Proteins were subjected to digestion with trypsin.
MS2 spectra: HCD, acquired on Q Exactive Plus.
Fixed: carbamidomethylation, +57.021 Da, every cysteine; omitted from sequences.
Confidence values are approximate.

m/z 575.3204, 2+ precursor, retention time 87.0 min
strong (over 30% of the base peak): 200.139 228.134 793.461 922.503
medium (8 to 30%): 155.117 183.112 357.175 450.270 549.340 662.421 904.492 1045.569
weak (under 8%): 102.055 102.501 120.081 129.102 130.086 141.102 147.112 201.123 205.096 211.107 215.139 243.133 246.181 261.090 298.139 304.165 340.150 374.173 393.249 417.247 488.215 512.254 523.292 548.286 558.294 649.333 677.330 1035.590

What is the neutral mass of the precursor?
In daltons, 1148.626, from (m/z − 1.00728) × 2.

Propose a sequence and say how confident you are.
NLEMLVGFVK [0.99]

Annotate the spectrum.
- 200.139: a2
- 922.503: y8
- 228.134: b2
- 793.461: y7
- 450.270: y4
- 662.421: y6
- 549.340: y5
- 357.175: b3
- 904.492: y8-H2O
- 246.181: y2
- 211.107: b2-NH3
- 147.112: y1
- 304.165: int. VGF
- 102.055: E immonium
- 129.102: y1-H2O
- 243.133: int. LE
- 393.249: y3
- 374.173: int. LEM
- 120.081: F immonium
- 340.150: b3-NH3
- 215.139: int. LE-CO
- 130.086: y1-NH3
- 261.090: int. EM
- 488.215: b4
- 417.247: int. LVGF
- 1035.590: y9
- 205.096: int. GF

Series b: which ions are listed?
b2, b3 and b4.

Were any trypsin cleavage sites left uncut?
None.

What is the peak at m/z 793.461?
The peak at m/z 793.461 is the ion y7, which here means the last 7 residues (MLVGFVK), charge 1+.

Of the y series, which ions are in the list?
y1, y2, y3, y4, y5, y6, y7, y8 and y9.